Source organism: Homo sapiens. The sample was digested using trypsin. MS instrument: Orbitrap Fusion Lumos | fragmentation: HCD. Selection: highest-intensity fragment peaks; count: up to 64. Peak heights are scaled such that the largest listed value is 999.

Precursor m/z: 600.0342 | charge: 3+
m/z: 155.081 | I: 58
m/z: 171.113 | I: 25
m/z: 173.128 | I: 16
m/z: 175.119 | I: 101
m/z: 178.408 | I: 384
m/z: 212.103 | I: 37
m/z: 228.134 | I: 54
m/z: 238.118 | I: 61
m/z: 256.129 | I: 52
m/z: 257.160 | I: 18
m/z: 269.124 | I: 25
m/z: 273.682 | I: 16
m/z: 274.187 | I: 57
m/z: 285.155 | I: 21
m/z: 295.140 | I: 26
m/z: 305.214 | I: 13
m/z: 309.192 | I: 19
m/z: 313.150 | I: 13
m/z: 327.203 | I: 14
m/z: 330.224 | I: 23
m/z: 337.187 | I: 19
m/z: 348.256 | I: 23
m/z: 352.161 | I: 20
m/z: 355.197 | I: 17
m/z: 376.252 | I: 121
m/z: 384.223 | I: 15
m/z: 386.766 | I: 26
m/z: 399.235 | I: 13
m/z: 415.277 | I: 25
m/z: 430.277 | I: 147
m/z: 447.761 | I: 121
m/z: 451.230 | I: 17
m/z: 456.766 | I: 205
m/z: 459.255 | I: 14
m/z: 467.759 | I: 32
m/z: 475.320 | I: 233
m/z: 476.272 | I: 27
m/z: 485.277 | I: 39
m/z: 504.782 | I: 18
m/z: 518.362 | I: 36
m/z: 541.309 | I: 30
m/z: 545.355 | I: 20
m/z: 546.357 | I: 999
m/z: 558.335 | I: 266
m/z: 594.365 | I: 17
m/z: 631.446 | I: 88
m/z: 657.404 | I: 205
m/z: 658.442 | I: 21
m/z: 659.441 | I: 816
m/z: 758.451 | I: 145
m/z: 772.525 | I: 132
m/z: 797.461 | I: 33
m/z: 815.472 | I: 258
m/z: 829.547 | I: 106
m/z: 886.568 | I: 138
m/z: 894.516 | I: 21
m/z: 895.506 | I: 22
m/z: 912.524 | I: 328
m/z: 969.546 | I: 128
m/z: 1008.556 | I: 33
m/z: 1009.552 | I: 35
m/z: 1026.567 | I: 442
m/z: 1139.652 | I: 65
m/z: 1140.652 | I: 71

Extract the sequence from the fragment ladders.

The neutral mass calculated from the precursor m/z 600.0342 and charge 3+ is 1797.081 Da.

y series, read from the C-terminus, starting from water plus a proton (19.018):
y1 175.119: +156.101 = R
y2 274.187: +99.068 = V
y? 430.277: +156.090 = a gap, perhaps R, or G + V
y? 558.335: +128.058 = Q
y? 657.404: +99.069 = V
y? 758.451: +101.047 = T
y? 815.472: +57.021 = G
y? 912.524: +97.052 = P
y? 969.546: +57.022 = G
y? 1026.567: +57.021 = G
y? 1139.652: +113.085 = L/I
Delta (MH+ - last y): 658.44 = an unassigned stretch

Take a proton (1.007) as the start and read the b series from the N-terminus:
b1 376.252: +375.245 = A with the terminal +304.21
b2 475.320: +99.068 = V
b3 546.357: +71.037 = A
b4 659.441: +113.084 = L/I
b5 772.525: +113.084 = L/I
b6 829.547: +57.022 = G
b7 886.568: +57.021 = G

What the steps support is [TMTpro]-AVALLGGPGTVQ(156.090 Da)VR; they leave the rest open. Mass does not tell L from I, so L stands for either.

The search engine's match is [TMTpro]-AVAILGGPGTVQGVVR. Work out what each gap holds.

156.090: GV, 156.090 by calculation
Total: 1797.080 Da calculated, 1797.081 Da from the precursor.

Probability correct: 99%
Annotated peaks:
| m/z | ion |
|---|---|
| 155.08 | GP internal |
| 171.11 | VA internal |
| 175.12 | y1 |
| 212.10 | GGP internal |
| 228.13 | VQ internal |
| 238.12 | PGT-H2O internal |
| 256.13 | PGT internal |
| 257.16 | y2-NH3 |
| 269.12 | GGPG internal |
| 274.19 | y2 |
| 285.16 | VQG internal |
| 305.21 | intact tag |
| 313.15 | GPGT internal |
| 348.26 | a1 |
| 355.20 | PGTV internal |
| 376.25 | b1 |
| 384.22 | VQGV internal |
| 399.24 | y8-H2O²⁺ |
| 430.28 | y4 |
| 447.76 | y9-H2O²⁺ |
| 456.77 | y9²⁺ |
| 475.32 | b2 |
| 476.27 | y10-H2O²⁺ |
| 485.28 | y10²⁺ |
| 504.78 | y11-H2O²⁺ |
| 518.36 | a3 |
| 541.31 | y5-NH3 |
| 546.36 | b3 |
| 558.34 | y5 |
| 631.45 | a4 |
| 657.40 | y6 |
| 659.44 | b4 |
| 758.45 | y7 |
| 772.53 | b5 |
| 797.46 | y8-H2O |
| 815.47 | y8 |
| 829.55 | b6 |
| 886.57 | b7 |
| 894.52 | y9-H2O |
| 895.51 | y9-NH3 |
| 912.52 | y9 |
| 969.55 | y10 |
| 1008.56 | y11-H2O |
| 1009.55 | y11-H2O iso1 |
| 1026.57 | y11 |
| 1139.65 | y12 |
| 1140.65 | y12 iso1 |